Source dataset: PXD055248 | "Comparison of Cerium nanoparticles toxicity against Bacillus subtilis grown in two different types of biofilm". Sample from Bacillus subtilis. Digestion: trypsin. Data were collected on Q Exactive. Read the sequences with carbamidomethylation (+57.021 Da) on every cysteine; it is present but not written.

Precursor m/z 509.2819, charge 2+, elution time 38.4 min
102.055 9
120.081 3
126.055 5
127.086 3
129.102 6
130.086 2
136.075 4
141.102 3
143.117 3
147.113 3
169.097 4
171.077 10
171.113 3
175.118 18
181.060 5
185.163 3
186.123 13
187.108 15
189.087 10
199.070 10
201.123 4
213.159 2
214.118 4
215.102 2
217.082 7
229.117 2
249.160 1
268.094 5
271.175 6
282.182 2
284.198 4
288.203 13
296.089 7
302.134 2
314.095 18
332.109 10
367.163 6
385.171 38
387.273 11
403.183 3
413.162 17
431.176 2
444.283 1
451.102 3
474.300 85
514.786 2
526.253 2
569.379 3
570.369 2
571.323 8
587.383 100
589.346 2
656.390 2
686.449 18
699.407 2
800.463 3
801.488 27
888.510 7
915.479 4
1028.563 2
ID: ESDVLSVLR
How sure: firm, 99%
Not ruled out: -
Modifications: none; Precursor error: -1.0 ppm; Protein: Stage IV sporulation protein A (spoIVA, P35149)
Identified fragments: 102.06 is a1; 169.10 is int. SV-H2O; 175.12 is y1; 185.16 is int. VL-CO; 187.11 is int. SV; 189.09 is a2; 199.07 is b2-H2O; 201.12 is int. LS; 213.16 is int. VL; 215.10 is int. DV; 217.08 is b2; 271.18 is y2-NH3; 288.20 is y2; 302.13 is int. SDV; 314.10 is b3-H2O; 332.11 is b3; 387.27 is y3; 403.18 is a4; 413.16 is b4-H2O; 431.18 is b4; 474.30 is y4; 526.25 is b5-H2O; 569.38 is y5-H2O; 570.37 is y5-NH3; 587.38 is y5; 686.45 is y6; 801.49 is y7; 888.51 is y8